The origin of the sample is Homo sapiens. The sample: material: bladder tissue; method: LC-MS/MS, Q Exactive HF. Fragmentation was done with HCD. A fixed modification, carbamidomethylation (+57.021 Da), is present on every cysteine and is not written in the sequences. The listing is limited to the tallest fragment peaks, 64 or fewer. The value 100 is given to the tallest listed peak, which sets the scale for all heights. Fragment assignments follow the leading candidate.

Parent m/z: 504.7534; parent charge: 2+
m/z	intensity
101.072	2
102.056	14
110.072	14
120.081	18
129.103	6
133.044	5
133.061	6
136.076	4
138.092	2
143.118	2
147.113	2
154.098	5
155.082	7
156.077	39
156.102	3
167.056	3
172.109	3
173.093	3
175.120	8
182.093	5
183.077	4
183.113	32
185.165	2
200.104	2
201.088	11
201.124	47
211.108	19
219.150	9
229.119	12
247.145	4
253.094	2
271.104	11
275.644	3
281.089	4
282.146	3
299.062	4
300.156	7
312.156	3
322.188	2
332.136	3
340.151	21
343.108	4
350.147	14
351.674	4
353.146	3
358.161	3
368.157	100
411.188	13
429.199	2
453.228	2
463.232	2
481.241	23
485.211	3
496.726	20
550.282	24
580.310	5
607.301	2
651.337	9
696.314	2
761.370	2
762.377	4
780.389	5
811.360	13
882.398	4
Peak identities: y1+ +H = 156.077, y2+ +D = 271.104, y3+ +P = 368.157, y4+ +I = 481.241, y5+ +V = 580.310, y7+ +EA = 780.389, b2+ +EV = 229.119, b3+ +E = 358.161, b4+ +A = 429.199, y2-H2O+ = 253.094, y3-H2O+ = 350.147, y4-H2O+ = 463.232, y7-H2O+ = 762.377, b2-H2O+ = 211.108, b3-H2O+ = 340.151, b4-H2O+ = 411.188, a1+ = 102.056, a2+ = 201.124, EA-CO internal = 173.093, EA-H2O internal = 183.077, EA internal = 201.088, VEA-H2O internal = 282.146, VEA internal = 300.156, immonium H = 110.072
Possible sequences:
* EVEAVIPDH: secure, 99%
Elemental formula: C44H69N11O16; Monoisotopic mass: 1007.4924 Da; Matched intensity: 61%; Precursor neutral mass: 1007.492 Da; Order not fixed by the main ion series: E1-V2
Further peaks fit a co-eluting peptide: QACTPMFR (2+, m/z 505.73): y1+ = 175.120, b2+ = 200.104, y2+ = 322.188, y3+ = 453.228, y4+ = 550.282, y6+ = 811.360, y7+ = 882.398